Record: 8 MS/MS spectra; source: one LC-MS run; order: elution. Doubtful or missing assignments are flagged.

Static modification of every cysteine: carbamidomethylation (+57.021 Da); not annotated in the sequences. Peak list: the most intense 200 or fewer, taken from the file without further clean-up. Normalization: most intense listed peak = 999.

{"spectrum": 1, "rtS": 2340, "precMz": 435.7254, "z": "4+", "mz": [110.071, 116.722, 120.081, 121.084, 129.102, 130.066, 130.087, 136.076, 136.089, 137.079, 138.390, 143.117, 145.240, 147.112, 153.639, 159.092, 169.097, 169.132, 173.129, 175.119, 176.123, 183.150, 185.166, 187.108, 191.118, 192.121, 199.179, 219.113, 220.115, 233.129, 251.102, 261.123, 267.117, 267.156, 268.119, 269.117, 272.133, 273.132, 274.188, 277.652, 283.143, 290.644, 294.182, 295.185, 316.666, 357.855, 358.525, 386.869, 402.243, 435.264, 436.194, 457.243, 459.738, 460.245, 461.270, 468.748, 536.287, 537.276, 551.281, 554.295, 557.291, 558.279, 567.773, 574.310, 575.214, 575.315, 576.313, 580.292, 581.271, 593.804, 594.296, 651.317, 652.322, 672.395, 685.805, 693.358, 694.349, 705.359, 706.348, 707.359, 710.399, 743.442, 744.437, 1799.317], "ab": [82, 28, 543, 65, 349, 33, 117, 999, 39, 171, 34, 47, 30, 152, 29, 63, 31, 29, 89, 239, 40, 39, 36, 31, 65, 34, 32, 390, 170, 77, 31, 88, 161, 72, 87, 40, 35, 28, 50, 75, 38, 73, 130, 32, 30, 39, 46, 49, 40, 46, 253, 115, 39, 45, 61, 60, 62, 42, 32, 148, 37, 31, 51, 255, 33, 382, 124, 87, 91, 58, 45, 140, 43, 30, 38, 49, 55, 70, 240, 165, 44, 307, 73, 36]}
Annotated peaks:
- imm. F, 120.081
- imm. F isotope, 121.084
- y1-H2O, 129.102
- y1-NH3, 130.087
- imm. Y, 136.076
- imm. Y isotope, 137.079
- y1, 147.112
- b2-H2O, 267.156
- y4 2+, 277.652
- b5-H2O 2+, 290.644
- y2, 294.182
- y2 isotope, 295.185
- y3, 457.243
- b8-H2O 2+, 459.738
- b8-H2O 2+ isotope, 460.245
- b8 2+, 468.748
- y4-H2O, 536.287
- y4-NH3, 537.276
- y4, 554.295
- b5-NH3, 581.271
- b10 2+, 593.804
- b6-H2O, 693.358
- b6-NH3, 694.349
Top candidate: QRPSEIKD[Dehydrated]YSPYFK - 50%; alternatively QRPS[Dehydrated]EIKDYSPYFK - 15%; alternatively QRPSE[Dehydrated]IKDYSPYFK - 10%; alternatively QRPSEIKDYS[Dehydrated]PYFK - 5%

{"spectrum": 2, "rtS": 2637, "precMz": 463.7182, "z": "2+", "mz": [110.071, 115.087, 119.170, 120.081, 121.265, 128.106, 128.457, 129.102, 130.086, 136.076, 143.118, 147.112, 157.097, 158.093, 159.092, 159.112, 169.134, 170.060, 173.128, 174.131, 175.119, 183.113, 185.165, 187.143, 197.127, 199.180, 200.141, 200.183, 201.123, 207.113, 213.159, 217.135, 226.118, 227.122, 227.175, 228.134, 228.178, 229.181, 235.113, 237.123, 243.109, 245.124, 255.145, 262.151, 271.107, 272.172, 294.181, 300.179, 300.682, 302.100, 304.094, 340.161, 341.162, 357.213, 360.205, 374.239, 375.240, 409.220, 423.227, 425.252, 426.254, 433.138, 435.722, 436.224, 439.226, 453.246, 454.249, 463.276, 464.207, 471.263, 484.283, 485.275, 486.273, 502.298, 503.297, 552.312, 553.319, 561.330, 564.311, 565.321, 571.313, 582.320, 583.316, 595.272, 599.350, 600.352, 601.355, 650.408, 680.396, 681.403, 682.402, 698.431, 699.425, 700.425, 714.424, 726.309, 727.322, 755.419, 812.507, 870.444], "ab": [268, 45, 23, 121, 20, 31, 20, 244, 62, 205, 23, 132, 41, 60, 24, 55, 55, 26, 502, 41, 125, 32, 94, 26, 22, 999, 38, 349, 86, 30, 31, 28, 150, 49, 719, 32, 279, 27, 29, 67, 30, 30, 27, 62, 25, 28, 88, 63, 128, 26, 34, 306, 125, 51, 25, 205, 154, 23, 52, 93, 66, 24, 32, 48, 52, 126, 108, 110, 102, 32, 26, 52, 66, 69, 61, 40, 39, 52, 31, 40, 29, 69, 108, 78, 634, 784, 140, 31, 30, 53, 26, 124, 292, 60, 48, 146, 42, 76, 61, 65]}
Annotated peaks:
- imm. F, 120.081
- y1-H2O, 129.102
- y1-NH3, 130.086
- y1, 147.112
- a2, 173.128
- a2 isotope, 174.131
- b2-H2O, 183.113
- b2, 201.123
- y2, 294.181
- y3, 423.227
- y5, 595.272
- y6, 726.309
Top candidate: SLMGDEFK - 70%

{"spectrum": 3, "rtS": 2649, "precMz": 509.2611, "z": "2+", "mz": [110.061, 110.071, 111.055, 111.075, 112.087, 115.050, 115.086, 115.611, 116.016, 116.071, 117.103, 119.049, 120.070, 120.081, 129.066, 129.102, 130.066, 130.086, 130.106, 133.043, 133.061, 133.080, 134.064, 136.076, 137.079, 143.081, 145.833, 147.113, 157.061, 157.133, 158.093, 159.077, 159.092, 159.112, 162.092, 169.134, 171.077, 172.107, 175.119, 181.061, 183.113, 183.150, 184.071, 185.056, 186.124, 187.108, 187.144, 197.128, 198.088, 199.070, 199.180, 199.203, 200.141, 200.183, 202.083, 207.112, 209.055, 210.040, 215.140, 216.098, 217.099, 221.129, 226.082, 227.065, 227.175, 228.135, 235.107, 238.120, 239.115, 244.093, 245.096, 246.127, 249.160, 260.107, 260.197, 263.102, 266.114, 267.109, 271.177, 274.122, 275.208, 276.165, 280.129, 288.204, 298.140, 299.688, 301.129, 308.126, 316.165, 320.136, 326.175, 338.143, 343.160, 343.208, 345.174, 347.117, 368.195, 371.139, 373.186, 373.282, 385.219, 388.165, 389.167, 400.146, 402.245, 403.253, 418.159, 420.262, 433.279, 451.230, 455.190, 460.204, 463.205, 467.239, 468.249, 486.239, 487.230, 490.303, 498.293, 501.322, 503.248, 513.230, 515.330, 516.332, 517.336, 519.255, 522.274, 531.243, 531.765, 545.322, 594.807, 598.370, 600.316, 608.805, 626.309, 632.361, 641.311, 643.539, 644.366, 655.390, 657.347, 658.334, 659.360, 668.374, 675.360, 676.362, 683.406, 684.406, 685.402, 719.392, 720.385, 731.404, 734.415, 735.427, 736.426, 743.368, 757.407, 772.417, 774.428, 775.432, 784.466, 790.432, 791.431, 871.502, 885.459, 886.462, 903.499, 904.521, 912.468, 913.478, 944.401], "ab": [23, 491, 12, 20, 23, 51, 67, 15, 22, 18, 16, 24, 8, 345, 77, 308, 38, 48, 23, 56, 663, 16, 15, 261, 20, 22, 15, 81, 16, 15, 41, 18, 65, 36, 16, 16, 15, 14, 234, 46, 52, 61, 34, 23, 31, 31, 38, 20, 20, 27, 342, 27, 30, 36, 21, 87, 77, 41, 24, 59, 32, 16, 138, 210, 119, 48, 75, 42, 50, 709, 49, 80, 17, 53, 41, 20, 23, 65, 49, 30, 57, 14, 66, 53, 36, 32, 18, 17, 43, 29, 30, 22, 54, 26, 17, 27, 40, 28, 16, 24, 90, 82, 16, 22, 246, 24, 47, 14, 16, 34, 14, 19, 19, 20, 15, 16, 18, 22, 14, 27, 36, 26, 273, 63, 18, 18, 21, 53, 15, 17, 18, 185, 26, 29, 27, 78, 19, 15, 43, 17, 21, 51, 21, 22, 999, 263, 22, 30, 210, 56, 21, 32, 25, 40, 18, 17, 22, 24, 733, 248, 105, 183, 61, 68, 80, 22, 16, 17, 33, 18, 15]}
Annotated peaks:
- imm. R-NH3, 112.087
- imm. C(cam), 133.043
- y1-NH3, 158.093
- y1, 175.119
- a2, 216.098
- b2-H2O, 226.082
- b2-NH3, 227.065
- b2, 244.093
- b2 isotope, 245.096
- y2-NH3, 271.177
- y2, 288.204
- b3, 343.160
- y3-NH3, 385.219
- internal-QVC, 388.165
- internal-QVC isotope, 389.167
- y3, 402.245
- internal-VCIN, 487.230
- y4, 515.330
- y4 isotope, 516.332
- y4 2nd isotope, 517.336
- y5-NH3, 658.334
- y5, 675.360
- y5 isotope, 676.362
- y6-NH3, 757.407
- y6, 774.428
- y6 isotope, 775.432
- y7-NH3, 885.459
- y7-NH3 isotope, 886.462
Top candidate: DQVCINLR - 99%
Matched intensity: 40%

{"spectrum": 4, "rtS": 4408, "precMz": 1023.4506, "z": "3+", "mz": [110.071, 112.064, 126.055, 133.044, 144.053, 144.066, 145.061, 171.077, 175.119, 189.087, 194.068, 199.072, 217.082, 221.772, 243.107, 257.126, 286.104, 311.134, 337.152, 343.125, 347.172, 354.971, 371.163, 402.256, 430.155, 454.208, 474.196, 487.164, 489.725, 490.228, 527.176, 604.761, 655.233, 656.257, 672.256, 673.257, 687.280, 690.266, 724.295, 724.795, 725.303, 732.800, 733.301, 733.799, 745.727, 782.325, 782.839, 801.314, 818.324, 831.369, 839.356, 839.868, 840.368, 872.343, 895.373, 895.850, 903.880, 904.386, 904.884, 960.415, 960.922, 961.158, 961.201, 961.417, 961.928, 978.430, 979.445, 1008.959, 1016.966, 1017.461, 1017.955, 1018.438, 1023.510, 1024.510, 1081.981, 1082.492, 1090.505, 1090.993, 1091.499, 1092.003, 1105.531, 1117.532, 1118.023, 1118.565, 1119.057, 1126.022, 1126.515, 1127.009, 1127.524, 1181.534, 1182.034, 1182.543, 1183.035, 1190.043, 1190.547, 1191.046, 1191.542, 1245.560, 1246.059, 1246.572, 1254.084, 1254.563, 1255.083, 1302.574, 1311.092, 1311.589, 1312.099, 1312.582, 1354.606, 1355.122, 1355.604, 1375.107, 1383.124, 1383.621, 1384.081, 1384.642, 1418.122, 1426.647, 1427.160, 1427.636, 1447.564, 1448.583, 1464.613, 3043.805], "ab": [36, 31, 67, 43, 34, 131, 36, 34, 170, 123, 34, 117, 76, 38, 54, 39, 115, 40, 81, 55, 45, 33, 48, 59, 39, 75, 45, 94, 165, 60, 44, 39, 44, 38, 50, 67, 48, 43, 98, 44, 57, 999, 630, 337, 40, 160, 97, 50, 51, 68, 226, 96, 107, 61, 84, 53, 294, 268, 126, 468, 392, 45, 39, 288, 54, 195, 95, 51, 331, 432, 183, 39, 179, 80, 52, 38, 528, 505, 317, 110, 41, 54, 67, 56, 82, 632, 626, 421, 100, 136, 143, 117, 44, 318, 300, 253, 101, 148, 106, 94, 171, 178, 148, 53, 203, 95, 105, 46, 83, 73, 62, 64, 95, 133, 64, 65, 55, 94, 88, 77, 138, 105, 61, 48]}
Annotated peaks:
- imm. C(cam), 133.044
- internal-SG, 145.061
- y1, 175.119
- a2, 189.087
- b2-H2O, 199.072
- b2, 217.082
- internal-NQ, 243.107
- internal-QQ, 257.126
- b3-H2O, 286.104
- b4-H2O, 343.125
- internal-QAF, 347.172
- y3, 402.256
- b5-H2O, 430.155
- y7 2+, 454.208
- internal-PCNN[Deamidated], 487.164
- y8 2+, 489.725
- y8 2+ isotope, 490.228
- b7-H2O, 672.256
- b7, 690.266
- y12-NH3 2+, 724.295
- y12-NH3 2+ isotope, 724.795
- y12-NH3 2+ 2nd isotope, 725.303
- y12 2+, 732.800
- y12 2+ isotope, 733.301
- y12 2+ 2nd isotope, 733.799
- y13 2+, 782.325
- b8-NH3, 801.314
- b8, 818.324
- y14 2+, 839.356
- b9-NH3, 872.343
- y15-NH3 2+, 895.373
- y15 2+, 903.880
- y15 2+ isotope, 904.386
- y15 2+ 2nd isotope, 904.884
- y16 2+, 960.415
- y16 2+ isotope, 960.922
- y16 2+ 2nd isotope, 961.417
- y16 2+ 3rd isotope, 961.928
- y8, 978.430
- y17 2+, 1016.966
- y17 2+ isotope, 1017.461
- y17 2+ 2nd isotope, 1017.955
- b10-H2O, 1018.438
- y18-NH3 2+, 1081.981
- y18-NH3 2+ isotope, 1082.492
- y18 2+, 1090.505
- y19 2+, 1126.022
- y19 2+ isotope, 1126.515
- y19 2+ 2nd isotope, 1127.009
- y20-NH3 2+, 1181.534
- y20-NH3 2+ isotope, 1182.034
- y20-NH3 2+ 2nd isotope, 1182.543
- y20-NH3 2+ 3rd isotope, 1183.035
- y20 2+, 1190.043
- y20 2+ isotope, 1190.547
- y20 2+ 2nd isotope, 1191.046
- y20 2+ 3rd isotope, 1191.542
- b12-NH3, 1245.560
- b12-NH3 isotope, 1246.572
- y21 2+, 1254.084
- y22-NH3 2+, 1302.574
- y22 2+, 1311.092
- y22 2+ isotope, 1311.589
- y22 2+ 2nd isotope, 1312.099
- y23 2+, 1354.606
- y24 2+, 1383.124
- y24 2+ isotope, 1383.621
- y25-NH3 2+, 1418.122
- y25 2+, 1426.647
- y25 2+ isotope, 1427.160
- y12-NH3, 1447.564
- y12, 1464.613
Top candidate: N[Deamidated]TSGSNQQAFLLENVPCNN[Deamidated]ASCEEARR - 85%; alternatively N[Deamidated]TSGSNQQAFLLENVPCN[Deamidated]NASCEEARR - 10%
Matched intensity: 75%

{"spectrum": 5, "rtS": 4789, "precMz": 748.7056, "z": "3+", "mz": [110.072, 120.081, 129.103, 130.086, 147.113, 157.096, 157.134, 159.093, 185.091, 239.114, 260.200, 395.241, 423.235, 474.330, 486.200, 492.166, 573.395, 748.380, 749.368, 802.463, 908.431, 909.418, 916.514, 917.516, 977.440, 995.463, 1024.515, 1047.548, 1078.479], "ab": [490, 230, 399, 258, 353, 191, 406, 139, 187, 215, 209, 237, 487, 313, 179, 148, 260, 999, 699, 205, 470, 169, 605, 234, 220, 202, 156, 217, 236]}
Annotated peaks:
- imm. H, 110.072
- y1-H2O, 129.103
- y1-NH3, 130.086
- y1, 147.113
- internal-PS-CO, 157.096
- a2, 157.134
- imm. W, 159.093
- internal-PS, 185.091
- internal-TH, 239.114
- y2, 260.200
- a4, 395.241
- b4, 423.235
- y4, 474.330
- internal-PSWN[Deamidated], 486.200
- y5, 573.395
- y7, 802.463
- b8, 908.431
- y8, 916.514
- y8 isotope, 917.516
- b9-H2O, 977.440
- b9, 995.463
- y9, 1047.548
- b10-H2O, 1078.479
Top candidate: AITHPSWN[Deamidated]STTMNNDVTLLK - 90%
Matched intensity: 74%

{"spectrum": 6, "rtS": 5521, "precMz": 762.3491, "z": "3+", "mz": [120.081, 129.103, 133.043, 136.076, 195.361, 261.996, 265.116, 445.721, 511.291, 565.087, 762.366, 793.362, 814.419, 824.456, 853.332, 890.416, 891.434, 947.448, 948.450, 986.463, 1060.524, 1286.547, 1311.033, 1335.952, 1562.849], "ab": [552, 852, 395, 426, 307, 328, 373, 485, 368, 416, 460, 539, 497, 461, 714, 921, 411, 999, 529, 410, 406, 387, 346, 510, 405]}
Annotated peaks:
- y1-H2O, 129.103
- imm. C(cam), 133.043
- imm. Y, 136.076
- y7 2+, 445.721
- y6, 793.362
- b8, 853.332
- y7, 890.416
- y8, 947.448
- y8 isotope, 948.450
- y9, 1060.524
Top candidate: M[Oxidation]TN[Deamidated]STVSDVLCIGPPEYQEK - 85%
Matched intensity: 50%

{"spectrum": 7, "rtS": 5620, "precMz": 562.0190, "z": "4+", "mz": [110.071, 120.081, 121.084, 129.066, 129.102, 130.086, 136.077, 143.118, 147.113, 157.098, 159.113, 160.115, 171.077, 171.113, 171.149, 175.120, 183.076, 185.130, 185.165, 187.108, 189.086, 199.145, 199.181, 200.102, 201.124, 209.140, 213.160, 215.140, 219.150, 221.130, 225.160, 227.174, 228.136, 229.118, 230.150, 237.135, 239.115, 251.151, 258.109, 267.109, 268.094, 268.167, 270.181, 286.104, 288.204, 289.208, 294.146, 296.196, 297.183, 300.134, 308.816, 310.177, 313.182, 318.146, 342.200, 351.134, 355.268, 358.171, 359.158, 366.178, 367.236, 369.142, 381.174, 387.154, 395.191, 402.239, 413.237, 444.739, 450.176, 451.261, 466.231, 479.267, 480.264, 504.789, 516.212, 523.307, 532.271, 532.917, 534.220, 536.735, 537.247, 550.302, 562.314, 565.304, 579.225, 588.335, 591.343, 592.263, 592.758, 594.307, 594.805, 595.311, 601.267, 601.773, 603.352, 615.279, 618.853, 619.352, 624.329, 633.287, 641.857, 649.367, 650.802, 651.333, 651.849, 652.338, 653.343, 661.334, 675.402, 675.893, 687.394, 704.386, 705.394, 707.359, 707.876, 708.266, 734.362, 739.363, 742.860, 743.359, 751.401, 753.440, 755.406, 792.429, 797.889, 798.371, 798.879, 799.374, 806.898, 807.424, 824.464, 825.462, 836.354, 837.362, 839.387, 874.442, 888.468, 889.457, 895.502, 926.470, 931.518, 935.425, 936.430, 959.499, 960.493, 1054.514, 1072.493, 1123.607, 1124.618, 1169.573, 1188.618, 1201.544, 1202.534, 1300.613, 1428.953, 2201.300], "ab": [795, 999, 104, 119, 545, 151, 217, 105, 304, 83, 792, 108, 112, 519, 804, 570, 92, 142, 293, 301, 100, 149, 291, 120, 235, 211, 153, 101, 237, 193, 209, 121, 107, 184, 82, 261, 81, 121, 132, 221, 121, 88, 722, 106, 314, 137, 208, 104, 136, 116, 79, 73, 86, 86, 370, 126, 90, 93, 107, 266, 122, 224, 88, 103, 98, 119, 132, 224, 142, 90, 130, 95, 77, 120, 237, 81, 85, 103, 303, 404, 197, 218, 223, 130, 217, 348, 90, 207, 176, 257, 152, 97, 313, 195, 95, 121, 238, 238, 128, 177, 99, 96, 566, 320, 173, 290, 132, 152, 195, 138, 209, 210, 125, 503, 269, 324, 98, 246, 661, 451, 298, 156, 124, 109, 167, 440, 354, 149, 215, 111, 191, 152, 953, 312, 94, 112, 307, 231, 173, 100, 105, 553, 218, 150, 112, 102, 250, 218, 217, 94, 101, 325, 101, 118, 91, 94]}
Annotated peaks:
- imm. H, 110.071
- imm. F, 120.081
- imm. F isotope, 121.084
- a2, 171.077
- y1, 175.120
- a3, 258.109
- b3-H2O, 268.094
- b3, 286.104
- internal-LVE, 342.200
- y8 3+, 358.171
- a4, 359.158
- internal-VEH, 366.178
- b4-H2O, 369.142
- b4, 387.154
- internal-ALVE, 413.237
- y3, 450.176
- b5-H2O, 516.212
- b5, 534.220
- y8 2+, 536.735
- y4, 579.225
- y9-H2O 2+, 592.263
- y9 2+, 601.267
- y9 2+ isotope, 601.773
- b6-H2O, 615.279
- b6, 633.287
- y10 2+, 650.802
- y5, 708.266
- y12-NH3 2+, 734.362
- y12 2+, 742.860
- y12 2+ isotope, 743.359
- y13-H2O 2+, 797.889
- y13-NH3 2+, 798.371
- y13-NH3 2+ isotope, 798.879
- y13-NH3 2+ 2nd isotope, 799.374
- y13 2+, 806.898
- y6, 836.354
- y6 isotope, 837.362
- b16-H2O 2+, 889.457
- y7, 935.425
- y7 isotope, 936.430
- y8, 1072.493
- y9, 1201.544
- y10, 1300.613
Top candidate: TN[Ammonia-loss]STFVQALVEHVKEECDR - 70%

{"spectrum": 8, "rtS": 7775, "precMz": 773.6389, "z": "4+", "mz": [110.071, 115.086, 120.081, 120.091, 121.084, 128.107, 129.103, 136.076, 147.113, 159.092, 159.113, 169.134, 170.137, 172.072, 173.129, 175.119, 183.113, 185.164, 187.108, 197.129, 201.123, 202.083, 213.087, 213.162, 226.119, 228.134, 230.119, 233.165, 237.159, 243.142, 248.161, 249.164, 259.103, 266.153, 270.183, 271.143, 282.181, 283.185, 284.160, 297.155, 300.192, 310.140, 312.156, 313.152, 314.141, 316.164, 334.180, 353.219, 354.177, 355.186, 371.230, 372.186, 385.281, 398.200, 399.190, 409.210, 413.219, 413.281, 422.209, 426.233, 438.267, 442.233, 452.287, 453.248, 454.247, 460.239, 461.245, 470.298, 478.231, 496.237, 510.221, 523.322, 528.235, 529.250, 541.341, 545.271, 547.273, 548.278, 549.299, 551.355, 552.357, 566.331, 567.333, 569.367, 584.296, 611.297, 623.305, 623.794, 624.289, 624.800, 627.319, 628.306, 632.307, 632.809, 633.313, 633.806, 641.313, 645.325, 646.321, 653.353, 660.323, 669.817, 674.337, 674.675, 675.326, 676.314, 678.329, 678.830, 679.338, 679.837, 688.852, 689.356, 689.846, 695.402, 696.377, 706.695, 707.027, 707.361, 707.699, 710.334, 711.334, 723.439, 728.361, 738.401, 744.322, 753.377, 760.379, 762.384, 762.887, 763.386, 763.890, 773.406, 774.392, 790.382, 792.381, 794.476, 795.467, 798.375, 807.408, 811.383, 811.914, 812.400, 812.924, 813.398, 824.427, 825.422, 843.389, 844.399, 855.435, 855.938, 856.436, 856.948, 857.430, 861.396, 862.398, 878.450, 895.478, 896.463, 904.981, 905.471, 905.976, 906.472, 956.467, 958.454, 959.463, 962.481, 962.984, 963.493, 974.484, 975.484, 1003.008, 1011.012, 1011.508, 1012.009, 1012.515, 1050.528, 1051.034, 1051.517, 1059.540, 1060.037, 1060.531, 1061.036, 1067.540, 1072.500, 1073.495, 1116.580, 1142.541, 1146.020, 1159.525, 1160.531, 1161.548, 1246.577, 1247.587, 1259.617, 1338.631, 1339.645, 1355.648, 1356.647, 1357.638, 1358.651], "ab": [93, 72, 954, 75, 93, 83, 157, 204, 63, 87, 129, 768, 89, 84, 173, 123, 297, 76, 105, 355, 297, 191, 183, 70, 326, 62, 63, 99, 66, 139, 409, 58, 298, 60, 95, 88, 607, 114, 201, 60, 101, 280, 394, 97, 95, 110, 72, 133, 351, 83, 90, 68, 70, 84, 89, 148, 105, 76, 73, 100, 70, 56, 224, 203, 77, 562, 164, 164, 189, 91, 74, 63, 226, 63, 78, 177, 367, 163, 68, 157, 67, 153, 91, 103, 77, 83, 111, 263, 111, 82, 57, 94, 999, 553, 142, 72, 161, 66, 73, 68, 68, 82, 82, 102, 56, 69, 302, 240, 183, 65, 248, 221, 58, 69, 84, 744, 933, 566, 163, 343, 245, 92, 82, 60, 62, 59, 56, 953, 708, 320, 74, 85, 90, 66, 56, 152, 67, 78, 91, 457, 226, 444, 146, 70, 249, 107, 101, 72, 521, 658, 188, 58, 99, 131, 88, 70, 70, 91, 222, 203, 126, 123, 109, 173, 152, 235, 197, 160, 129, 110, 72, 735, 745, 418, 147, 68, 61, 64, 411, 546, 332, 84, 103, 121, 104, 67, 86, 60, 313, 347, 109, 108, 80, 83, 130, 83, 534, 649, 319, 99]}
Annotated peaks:
- imm. F, 120.081
- imm. F isotope, 121.084
- a2, 159.113
- y1, 175.119
- b2, 187.108
- internal-GSG, 202.083
- y5-H2O 2+, 230.119
- internal-PPN[Deamidated], 310.140
- internal-PVD, 312.156
- b3-H2O, 316.164
- b3, 334.180
- internal-PVDS, 399.190
- internal-PPN[Deamidated]V, 409.210
- b4-H2O, 413.219
- internal-PPN[Deamidated]VS, 496.237
- y12-H2O 2+, 623.305
- y12-NH3 2+, 623.794
- b6-H2O, 627.319
- y12 2+, 632.307
- y12 2+ isotope, 632.809
- y12 2+ 2nd isotope, 633.313
- internal-PVDSEL, 641.313
- b6, 645.325
- y19 3+, 674.337
- y19 3+ isotope, 674.675
- y13 2+, 688.852
- y13 2+ isotope, 689.356
- y20 3+, 706.695
- y20 3+ isotope, 707.027
- y20 3+ 2nd isotope, 707.361
- y20 3+ 3rd isotope, 707.699
- y14-H2O 2+, 753.377
- y14 2+, 762.384
- y14 2+ isotope, 762.887
- y14 2+ 2nd isotope, 763.386
- y14 2+ 3rd isotope, 763.890
- y8, 798.375
- y15 2+, 811.914
- b8-H2O, 843.389
- b8-H2O isotope, 844.399
- y16 2+, 855.435
- y16 2+ isotope, 855.938
- y16 2+ 2nd isotope, 856.436
- b8, 861.396
- b8 isotope, 862.398
- y17-NH3 2+, 896.463
- y17 2+, 904.981
- b9-H2O, 956.467
- y18 2+, 962.481
- y18 2+ isotope, 962.984
- y18 2+ 2nd isotope, 963.493
- b9, 974.484
- b9 isotope, 975.484
- y19 2+, 1011.012
- y19 2+ isotope, 1011.508
- y19 2+ 2nd isotope, 1012.009
- y19 2+ 3rd isotope, 1012.515
- y20-H2O 2+, 1050.528
- y20-H2O 2+ isotope, 1051.034
- y20 2+, 1059.540
- y20 2+ isotope, 1060.037
- y20 2+ 2nd isotope, 1060.531
- y20 2+ 3rd isotope, 1061.036
- y12-NH3, 1246.577
- y12-NH3 isotope, 1247.587
Top candidate: VSFPVDSELPPN[Deamidated]VSVFIPPRDSFSGSGTR - 85%
Matched intensity: 46%

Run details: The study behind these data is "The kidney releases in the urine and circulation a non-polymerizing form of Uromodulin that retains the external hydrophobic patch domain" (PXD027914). Organism(s): Homo sapiens. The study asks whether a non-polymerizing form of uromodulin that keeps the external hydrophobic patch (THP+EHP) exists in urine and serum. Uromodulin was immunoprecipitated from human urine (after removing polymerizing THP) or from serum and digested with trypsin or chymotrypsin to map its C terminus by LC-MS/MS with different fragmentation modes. Recorded for this sample: material: urine; method: Orbitrap Exploris 480, FAIMS 3 compensation voltages, 180 min gradient. Digestion of the proteins employed trypsin. The fragmentation method was HCD.